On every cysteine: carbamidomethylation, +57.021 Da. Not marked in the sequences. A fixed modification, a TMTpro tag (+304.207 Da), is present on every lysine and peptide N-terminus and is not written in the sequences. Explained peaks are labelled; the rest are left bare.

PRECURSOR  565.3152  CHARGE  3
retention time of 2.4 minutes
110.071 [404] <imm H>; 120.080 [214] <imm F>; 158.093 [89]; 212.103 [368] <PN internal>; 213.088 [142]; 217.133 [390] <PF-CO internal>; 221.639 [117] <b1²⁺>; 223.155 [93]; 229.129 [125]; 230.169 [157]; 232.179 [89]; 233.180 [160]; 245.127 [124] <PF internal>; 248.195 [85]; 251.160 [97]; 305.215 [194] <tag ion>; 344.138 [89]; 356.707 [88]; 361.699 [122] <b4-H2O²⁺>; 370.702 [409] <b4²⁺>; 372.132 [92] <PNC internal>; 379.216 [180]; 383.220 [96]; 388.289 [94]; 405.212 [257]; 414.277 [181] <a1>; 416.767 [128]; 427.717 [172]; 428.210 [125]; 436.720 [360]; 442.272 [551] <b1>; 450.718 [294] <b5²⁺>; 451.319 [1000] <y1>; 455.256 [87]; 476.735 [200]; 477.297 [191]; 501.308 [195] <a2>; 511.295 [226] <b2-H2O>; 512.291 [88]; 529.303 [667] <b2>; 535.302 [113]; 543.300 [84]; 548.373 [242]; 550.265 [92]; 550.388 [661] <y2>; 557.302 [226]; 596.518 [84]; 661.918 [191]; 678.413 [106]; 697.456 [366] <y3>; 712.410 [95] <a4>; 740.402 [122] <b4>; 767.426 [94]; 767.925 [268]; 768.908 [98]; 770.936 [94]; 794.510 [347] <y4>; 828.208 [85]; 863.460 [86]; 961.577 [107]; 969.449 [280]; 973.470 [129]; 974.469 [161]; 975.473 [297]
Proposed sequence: HSPNCPFVK (almost certain)
Elemental formula: C64[13C]14H122N16[15N]4O19S | Theoretical neutral mass: 1692.9267 Da | Error: -1.7 ppm | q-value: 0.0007 | Protein: Dual E2 ubiquitin-conjugating enzyme/E3 ubiquitin-protein ligase BIRC6 (BIRC6, Q9NR09) | Order taken from the database: P3-N4

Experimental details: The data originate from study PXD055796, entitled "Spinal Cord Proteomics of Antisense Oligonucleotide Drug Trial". Organism of origin: Homo sapiens. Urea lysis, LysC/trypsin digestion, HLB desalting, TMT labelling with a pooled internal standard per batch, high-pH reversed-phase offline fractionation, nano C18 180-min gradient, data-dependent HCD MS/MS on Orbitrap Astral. Sample conditions: run type: fraction series; material: spinal cord tissue; extract: high-pH reversed-phase peptide fraction; fraction: 06. The digestion used trypsin. Acquisition: HCD on Orbitrap Astral.